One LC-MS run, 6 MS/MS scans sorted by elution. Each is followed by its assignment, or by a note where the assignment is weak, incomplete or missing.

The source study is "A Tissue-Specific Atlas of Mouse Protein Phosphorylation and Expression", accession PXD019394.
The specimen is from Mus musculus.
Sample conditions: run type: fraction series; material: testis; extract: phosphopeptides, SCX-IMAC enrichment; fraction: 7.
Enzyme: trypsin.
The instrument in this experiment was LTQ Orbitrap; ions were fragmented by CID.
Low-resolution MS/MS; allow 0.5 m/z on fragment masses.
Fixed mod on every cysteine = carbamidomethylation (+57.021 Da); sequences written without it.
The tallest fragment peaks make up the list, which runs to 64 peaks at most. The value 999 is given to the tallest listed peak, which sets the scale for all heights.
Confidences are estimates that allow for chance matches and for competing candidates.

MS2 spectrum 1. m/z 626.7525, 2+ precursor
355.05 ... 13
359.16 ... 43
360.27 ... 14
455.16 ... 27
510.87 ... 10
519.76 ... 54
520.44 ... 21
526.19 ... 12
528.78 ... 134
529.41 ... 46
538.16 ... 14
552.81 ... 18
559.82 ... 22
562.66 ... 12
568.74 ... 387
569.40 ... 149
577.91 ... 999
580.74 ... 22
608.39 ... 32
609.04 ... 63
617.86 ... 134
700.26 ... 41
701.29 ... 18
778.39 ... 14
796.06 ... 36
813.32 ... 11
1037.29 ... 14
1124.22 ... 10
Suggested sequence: KSGS[+79.9663]ISSS[+79.9663]PSR [55%] or KS[+79.9663]GSISSS[+79.9663]PSR [30%] or KSGSISS[+79.9663]S[+79.9663]PSR [5%]
Source protein: Delta(14)-sterol reductase LBR (Lbr, Q3U9G9)
Peaks accounted for for the leading candidate: 359.16 y3 | 360.27 y3 13C | 455.16 b5-H3PO4 | 526.19 y4 | 577.91 precursor-H3PO4++ | 617.86 precursor-H2O++ | 700.26 y6 | 701.29 y6 13C

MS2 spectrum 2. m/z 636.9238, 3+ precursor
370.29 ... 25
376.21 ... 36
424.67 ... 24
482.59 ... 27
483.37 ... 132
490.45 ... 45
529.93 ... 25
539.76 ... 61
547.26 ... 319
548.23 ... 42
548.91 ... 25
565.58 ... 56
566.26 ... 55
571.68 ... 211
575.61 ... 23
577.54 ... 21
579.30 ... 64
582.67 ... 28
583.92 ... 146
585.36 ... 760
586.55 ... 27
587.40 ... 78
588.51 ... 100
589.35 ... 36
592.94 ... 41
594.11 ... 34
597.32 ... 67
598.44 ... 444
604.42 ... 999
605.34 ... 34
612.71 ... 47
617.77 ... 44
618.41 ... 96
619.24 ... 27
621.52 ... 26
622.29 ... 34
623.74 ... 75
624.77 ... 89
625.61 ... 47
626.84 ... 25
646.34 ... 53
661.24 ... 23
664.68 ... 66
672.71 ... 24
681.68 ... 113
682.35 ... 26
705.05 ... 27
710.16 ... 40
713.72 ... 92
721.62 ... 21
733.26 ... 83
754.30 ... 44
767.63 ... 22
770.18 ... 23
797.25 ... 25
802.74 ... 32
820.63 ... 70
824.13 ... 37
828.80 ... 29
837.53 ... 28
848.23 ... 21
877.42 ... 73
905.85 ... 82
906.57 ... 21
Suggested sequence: KAAVLS[+79.9663]DS[+79.9663]EDDAGNASAK [99%]
Backbone bonds with an ion: 6 of 17
Source protein: Protein IWS1 homolog (Iws1, Q8C1D8)
Residues whose order the peaks leave open: K1-V4, S6-D10, G13-N14, A15-K18
Peaks accounted for: 370.29 b4 | 376.21 y4 | 483.37 b5 | 539.76 b10-H3PO4++ | 547.26 y6 | 548.23 y6 13C | 597.32 b11-H3PO4++ | 604.42 precursor-H3PO4+++ | 618.41 y7 | 619.24 y7 13C | 661.24 b13-H3PO4++ | 681.68 b12++ | 713.72 y13++ | 733.26 y8

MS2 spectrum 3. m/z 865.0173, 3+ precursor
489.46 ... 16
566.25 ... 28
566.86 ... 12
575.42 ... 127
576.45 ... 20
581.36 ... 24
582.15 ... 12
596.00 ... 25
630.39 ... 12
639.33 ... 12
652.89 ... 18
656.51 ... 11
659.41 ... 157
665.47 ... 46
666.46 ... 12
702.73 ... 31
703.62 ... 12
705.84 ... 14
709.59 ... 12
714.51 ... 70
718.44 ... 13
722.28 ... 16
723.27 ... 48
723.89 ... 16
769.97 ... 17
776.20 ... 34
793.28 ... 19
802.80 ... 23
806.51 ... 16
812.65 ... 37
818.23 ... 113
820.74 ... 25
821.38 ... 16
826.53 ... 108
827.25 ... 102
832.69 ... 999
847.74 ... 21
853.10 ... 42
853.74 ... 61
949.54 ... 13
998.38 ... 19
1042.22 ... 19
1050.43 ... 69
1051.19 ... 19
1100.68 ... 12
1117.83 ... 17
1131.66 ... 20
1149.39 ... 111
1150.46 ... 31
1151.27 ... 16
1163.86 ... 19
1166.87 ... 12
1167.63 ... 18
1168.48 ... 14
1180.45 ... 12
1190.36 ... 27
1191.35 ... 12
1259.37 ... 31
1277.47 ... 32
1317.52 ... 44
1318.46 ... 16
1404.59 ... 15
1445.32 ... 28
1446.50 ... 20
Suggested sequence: not identified

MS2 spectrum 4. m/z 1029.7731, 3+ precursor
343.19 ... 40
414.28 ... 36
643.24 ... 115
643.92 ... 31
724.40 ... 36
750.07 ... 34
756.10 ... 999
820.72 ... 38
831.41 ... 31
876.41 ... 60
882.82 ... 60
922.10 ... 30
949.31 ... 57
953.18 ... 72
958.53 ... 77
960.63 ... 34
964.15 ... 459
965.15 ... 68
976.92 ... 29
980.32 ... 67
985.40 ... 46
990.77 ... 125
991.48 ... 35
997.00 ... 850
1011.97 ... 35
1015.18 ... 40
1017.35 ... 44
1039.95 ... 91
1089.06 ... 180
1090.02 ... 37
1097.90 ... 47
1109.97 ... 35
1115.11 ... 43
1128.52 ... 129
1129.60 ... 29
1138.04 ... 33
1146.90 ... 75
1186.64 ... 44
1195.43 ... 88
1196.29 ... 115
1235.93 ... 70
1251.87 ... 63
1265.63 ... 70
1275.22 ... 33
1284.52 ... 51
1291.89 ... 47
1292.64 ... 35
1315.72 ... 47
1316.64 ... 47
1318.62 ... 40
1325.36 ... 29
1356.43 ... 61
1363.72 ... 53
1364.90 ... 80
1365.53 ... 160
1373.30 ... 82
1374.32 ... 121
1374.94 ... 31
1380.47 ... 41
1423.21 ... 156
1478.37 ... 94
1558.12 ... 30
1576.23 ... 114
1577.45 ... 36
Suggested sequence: no reliable match

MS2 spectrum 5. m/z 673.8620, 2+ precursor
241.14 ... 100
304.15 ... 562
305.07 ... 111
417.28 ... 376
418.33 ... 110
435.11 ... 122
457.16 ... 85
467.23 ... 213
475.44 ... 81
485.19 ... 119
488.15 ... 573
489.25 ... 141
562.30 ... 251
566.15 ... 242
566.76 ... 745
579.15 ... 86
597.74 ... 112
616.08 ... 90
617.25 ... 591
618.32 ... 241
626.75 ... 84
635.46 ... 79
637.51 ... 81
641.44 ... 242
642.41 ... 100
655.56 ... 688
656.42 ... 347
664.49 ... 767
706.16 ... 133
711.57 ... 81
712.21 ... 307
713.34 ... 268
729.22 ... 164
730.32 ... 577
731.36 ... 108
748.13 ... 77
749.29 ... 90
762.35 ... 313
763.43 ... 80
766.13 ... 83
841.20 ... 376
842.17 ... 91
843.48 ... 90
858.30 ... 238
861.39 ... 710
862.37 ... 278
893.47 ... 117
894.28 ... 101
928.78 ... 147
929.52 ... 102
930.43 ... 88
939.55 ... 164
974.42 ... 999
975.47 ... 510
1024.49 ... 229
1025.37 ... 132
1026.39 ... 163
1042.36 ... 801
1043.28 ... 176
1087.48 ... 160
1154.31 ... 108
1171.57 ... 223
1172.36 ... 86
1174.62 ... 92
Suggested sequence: GNSIIMLEALER at M+1 [90%]
Backbone bonds with an ion: 10 of 11
Residues whose order the peaks leave open: G1-N2
Peaks accounted for: 241.14 b3-H2O | 304.15 y2 | 417.28 y3 | 418.33 y3 13C | 457.16 a5 | 467.23 b5-H2O | 485.19 b5 | 488.15 y4 | 489.25 y4 13C | 616.08 b6 | 617.25 y5 | 618.32 y5 13C | 664.49 precursor-H2O++ | 729.22 b7 | 730.32 y6 | 731.36 y6 13C | 858.30 b8 | 861.39 y7 | 862.37 y7 13C | 929.52 b9 | 974.42 y8 | 975.47 y8 13C | 1024.49 b10-H2O | 1025.37 b10-H2O 13C | 1042.36 b10 | 1043.28 b10 13C | 1087.48 y9 | 1171.57 b11 | 1174.62 y10

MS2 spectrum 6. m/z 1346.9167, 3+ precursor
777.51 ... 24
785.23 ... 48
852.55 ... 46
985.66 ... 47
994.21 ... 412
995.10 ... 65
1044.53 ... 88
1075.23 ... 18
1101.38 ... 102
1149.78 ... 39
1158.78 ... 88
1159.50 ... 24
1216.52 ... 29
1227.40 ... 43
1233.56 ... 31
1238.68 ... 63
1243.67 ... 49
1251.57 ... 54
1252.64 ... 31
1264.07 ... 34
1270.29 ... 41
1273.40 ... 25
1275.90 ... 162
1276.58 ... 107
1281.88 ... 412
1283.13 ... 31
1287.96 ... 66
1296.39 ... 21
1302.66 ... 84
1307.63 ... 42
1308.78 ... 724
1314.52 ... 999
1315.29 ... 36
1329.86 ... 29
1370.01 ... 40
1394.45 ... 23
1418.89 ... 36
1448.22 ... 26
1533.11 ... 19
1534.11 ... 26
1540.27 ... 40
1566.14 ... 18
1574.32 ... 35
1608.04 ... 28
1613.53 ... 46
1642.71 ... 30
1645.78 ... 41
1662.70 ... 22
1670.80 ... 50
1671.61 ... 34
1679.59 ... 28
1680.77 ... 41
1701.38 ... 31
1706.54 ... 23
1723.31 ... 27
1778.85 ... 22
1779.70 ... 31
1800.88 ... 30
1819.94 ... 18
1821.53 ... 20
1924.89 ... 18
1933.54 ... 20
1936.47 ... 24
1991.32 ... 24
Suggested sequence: DLLSGDDEETQS[+79.9663]S[+79.9663]ADDLTPSVTSHETSEFFPRPLR [35%] or DLLSGDDEET[+79.9663]QSS[+79.9663]ADDLTPSVTSHETSEFFPRPLR [15%] or DLLSGDDEET[+79.9663]QS[+79.9663]SADDLTPSVTSHETSEFFPRPLR [15%] or DLLS[+79.9663]GDDEETQSS[+79.9663]ADDLTPSVTSHETSEFFPRPLR [10%]
Peaks accounted for for the leading candidate: 852.55 y14++ | 994.21 y17++ | 1044.53 y18++ or y8-NH3 | 1101.38 y19++ | 1158.78 y20++ | 1275.90 y34-H3PO4+++ | 1281.88 b24-H3PO4++ | 1302.66 y34-H2O+++ | 1308.78 y34+++ | 1314.52 precursor-H3PO4+++ | 1418.89 y24++ | 1670.80 y29-H3PO4++ | 1706.54 b15-NH3 | 1778.85 b32-H3PO4++ | 1821.53 b16-NH3